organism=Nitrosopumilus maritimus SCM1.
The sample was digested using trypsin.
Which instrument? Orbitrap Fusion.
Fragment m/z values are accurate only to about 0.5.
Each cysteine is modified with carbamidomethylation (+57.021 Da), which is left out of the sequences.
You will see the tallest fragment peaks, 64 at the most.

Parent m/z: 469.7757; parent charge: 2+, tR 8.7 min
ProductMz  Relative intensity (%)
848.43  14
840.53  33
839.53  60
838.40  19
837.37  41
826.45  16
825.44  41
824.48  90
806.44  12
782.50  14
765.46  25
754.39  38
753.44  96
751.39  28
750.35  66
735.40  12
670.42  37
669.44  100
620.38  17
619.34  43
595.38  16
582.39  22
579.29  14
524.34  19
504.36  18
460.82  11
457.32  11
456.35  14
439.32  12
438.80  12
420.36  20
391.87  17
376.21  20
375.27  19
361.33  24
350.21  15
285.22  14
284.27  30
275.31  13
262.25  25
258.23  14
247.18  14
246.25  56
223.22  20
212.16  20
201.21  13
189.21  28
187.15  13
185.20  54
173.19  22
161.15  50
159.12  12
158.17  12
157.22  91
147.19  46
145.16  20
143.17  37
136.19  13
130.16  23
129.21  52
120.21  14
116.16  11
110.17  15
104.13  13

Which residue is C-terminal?
The residue is lysine (K).

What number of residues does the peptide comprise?
The peptide has 9 residues.

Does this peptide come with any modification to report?
Negative.

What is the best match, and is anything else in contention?
VGISINAHK - 99%

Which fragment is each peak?
110.17 = immonium H, 129.21 = a2, 147.19 = y1, 157.22 = b2, 284.27 = y2, 391.87 = y7 2+, 420.36 = y8 2+, 460.82 = precursor-H2O 2+, 582.39 = y5, 669.44 = y6, 670.42 = y6 13C, 765.46 = y7-NH3, 782.50 = y7, 839.53 = y8, 840.53 = y8 13C

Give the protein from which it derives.
Uncharacterized protein (Nmar_0571, A9A254), residues 59 to 67.

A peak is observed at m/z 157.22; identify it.
m/z 157.22 is assigned as b2, that is, the first 2 residues (VG), charge 1+.

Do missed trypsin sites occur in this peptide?
No missed cleavages.